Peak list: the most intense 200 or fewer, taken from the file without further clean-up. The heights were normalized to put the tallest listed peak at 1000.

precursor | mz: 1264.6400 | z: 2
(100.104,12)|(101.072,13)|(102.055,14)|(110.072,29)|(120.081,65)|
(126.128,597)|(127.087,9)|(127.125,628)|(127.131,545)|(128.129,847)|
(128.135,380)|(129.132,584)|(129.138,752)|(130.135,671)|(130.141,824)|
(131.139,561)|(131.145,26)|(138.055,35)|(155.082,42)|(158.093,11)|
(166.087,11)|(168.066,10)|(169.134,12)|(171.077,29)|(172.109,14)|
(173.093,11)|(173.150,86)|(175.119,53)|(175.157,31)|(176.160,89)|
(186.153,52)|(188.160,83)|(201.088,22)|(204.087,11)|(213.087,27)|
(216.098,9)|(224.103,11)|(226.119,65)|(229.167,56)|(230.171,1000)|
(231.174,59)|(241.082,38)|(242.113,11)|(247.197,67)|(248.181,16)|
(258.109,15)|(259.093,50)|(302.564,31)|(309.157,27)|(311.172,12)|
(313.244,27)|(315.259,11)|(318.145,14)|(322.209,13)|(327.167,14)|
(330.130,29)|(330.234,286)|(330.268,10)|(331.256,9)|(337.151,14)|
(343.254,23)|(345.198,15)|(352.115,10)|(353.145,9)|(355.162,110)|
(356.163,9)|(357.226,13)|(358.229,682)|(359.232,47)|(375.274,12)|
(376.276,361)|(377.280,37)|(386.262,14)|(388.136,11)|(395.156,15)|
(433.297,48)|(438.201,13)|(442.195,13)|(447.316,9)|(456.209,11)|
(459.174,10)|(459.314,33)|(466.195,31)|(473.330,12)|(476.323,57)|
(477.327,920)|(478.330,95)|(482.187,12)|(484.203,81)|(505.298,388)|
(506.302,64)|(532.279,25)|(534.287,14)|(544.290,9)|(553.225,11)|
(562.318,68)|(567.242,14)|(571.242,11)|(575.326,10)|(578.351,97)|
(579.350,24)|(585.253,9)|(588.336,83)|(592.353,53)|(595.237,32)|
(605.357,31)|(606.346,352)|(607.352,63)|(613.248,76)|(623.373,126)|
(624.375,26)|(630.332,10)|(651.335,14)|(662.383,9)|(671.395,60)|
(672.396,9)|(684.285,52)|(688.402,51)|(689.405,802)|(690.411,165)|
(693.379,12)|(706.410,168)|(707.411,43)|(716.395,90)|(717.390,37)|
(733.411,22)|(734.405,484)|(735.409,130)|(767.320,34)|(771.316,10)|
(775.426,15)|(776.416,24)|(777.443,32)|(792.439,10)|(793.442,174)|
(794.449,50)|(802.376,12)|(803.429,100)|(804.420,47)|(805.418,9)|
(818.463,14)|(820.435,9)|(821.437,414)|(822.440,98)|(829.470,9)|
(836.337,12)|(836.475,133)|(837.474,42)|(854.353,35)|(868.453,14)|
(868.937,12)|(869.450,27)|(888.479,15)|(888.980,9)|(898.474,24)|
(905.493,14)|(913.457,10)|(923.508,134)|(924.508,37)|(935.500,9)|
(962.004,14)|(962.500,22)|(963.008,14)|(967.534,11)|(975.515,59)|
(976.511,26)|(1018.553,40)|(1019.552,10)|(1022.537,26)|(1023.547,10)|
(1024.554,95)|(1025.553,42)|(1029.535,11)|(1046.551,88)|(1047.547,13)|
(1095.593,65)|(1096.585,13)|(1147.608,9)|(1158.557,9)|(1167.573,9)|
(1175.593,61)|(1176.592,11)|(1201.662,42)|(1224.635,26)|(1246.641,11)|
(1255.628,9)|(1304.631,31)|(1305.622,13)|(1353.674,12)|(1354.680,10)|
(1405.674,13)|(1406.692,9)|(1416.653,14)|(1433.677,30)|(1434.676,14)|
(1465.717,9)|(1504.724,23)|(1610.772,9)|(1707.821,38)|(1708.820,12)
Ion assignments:
  376.276 y1
  477.327 y2
  592.353 y3
  689.405 y4
  836.475 y5
  923.508 y6
  1024.554 y7
  1095.593 y8
  1224.635 y9
  1353.674 y10
  1610.772 y13
  1707.821 y14
  358.229 b1
  505.298 b2
  606.346 b3
  734.405 b4
  821.437 b5
  975.515 b7
  1046.551 b8
  1175.593 b9
  1304.631 b10
  1433.677 b11
  1504.724 b12
  459.314 y2-H2O
  575.326 y3-NH3
  671.395 y4-H2O
  818.463 y5-H2O
  905.493 y6-H2O
  588.336 b3-H2O
  716.395 b4-H2O
  803.429 b5-H2O
  1158.557 b9-NH3
  1416.653 b11-NH3
  330.234 a1
  578.351 a3
  706.410 a4
  793.442 a5
  1018.553 a8
  1255.628 precursor-H2O++
  127.087 int. PG-CO
  155.082 int. PG
  173.093 int. AT
  201.088 int. AE
  213.087 int. PD
  216.098 int. QS
  224.103 int. SPG-H2O
  226.119 int. PGA
  241.082 int. EE-H2O
  242.113 int. SPG
  258.109 int. GAE
  259.093 int. EE
  330.130 int. AEE
  355.162 int. PGAE
  388.136 int. EEE
  459.174 int. AEEE
  484.203 int. PGAEE
  613.248 int. PGAEEE
  101.072 immonium Q
  102.055 immonium E
  120.081 immonium F
  230.171 whole tag
  126.128 tag reporter
  127.125 tag reporter
  127.131 tag reporter
  128.129 tag reporter
  128.135 tag reporter
  129.132 tag reporter
  129.138 tag reporter
  130.135 tag reporter
  130.141 tag reporter
  131.139 tag reporter
  131.145 tag reporter
  231.174 whole tag isotope
  356.163 int. PGAE isotope
  359.232 b1 isotope
  377.280 y1 isotope
  478.330 y2 isotope
  506.302 b2 isotope
  579.350 a3 isotope
  607.352 b3 isotope
  672.396 y4-H2O isotope
  690.411 y4 isotope
  707.411 a4 isotope
  735.409 b4 isotope
  794.449 a5 isotope
  822.440 b5 isotope
  837.474 y5 isotope
  924.508 y6 isotope
  976.511 b7 isotope
  1019.552 a8 isotope
  1025.553 y7 isotope
  1047.547 b8 isotope
  1176.592 b9 isotope
  1354.680 y10 isotope
  1434.676 b11 isotope
  1708.820 y14 isotope
Suggested sequence: [TMT6plex]-QFTQSPGAEEEATSFPDTK[TMT6plex] - confident
Chemical formula: C105[13C]8H172N24[15N]2O39; Matched intensity: 87%; Cleavages seen: 18 of 18; From protein: Synemin (Synm, Q70IV5); Species: Mus musculus; Precursor neutral mass: 2527.265 Da; Residues the ladder does not order: none

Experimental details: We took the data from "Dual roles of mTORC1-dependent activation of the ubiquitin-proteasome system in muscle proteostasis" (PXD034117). The origin of the sample is Mus musculus. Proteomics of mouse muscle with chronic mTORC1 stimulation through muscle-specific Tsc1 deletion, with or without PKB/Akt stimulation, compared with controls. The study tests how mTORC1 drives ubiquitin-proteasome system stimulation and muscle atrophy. Sample details: material: skeletal muscle. The enzyme used for digestion was trypsin. The instrument used was Q Exactive HF.